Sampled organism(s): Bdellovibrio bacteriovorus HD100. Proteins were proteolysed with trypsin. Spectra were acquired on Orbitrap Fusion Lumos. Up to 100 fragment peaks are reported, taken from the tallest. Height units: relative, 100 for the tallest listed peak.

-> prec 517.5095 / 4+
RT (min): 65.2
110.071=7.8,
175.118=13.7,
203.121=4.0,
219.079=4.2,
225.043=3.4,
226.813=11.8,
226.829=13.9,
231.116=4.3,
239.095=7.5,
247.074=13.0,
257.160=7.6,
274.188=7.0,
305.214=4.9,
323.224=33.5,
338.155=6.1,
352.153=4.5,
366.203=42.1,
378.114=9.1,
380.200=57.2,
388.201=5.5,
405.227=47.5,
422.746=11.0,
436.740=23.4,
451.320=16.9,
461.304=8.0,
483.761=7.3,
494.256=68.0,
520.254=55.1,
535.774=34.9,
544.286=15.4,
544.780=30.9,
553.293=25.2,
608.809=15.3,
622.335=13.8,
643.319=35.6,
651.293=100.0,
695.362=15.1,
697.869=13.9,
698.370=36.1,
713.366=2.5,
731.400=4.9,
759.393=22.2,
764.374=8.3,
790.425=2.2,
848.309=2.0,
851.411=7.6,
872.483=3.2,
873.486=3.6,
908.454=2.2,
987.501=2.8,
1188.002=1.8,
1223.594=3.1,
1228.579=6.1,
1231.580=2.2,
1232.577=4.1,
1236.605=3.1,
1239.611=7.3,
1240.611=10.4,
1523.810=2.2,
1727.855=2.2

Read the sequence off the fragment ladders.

Precursor record: m/z 517.5095 | charge 4+ | neutral mass 2066.009 Da.

Start at 19.018 (water plus a proton) and follow the y series from the C-terminus:
y1 175.118: +156.100 = R
y2 274.188: +99.070 = V
y3 405.227: +131.039 = M
y4 520.254: +115.027 = D
y5 651.293: +131.039 = M
y6 764.374: +113.081 = L/I
y7 851.411: +87.037 = S
Last y ion to whole peptide (MH+): 1215.61 = a gap, left open

The b series is read from the N-terminus and starts from a proton (1.007):
b? 622.335: +621.328 = a gap consistent with M + W, after taking off the terminal +304.21
b? 759.393: +137.058 = H
b? 872.483: +113.090 = L/I
b? 987.501: +115.018 = D

b 987.501 plus y 851.411 differs from the neutral mass plus two protons by 229.11 = a gap consistent with Q + T

Sequence with mass gaps: <gap 621.328>HLD<gap 229.11>SLMDMVR. Any L could be I.

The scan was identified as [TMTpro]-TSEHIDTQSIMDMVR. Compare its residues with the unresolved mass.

Gap 621.328 -> [TMTpro]-TSE (621.329)
Gap 229.11 -> TQ (229.106)
Calculated mass 2066.010 Da; observed 2066.009 Da.

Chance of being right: 99%
Matched peaks: 110.07 [imm(H)], 175.12 [y1], 203.12 [int MV-CO], 219.08 [int MD-CO], 231.12 [int MV], 247.07 [int MD], 257.16 [y2-NH3], 274.19 [y2], 305.21 [tag ion], 378.11 [int MDM], 380.20 [b4²⁺], 388.20 [y3-NH3], 405.23 [y3], 436.74 [b5²⁺], 494.26 [b6²⁺], 520.25 [y4], 535.77 [b7-H2O²⁺], 544.78 [b7²⁺], 608.81 [b8²⁺], 622.34 [b3], 643.32 [b9-H2O²⁺], 651.29 [y5], 731.40 [a4], 759.39 [b4], 764.37 [y6], 851.41 [y7], 872.48 [b5], 987.50 [b6]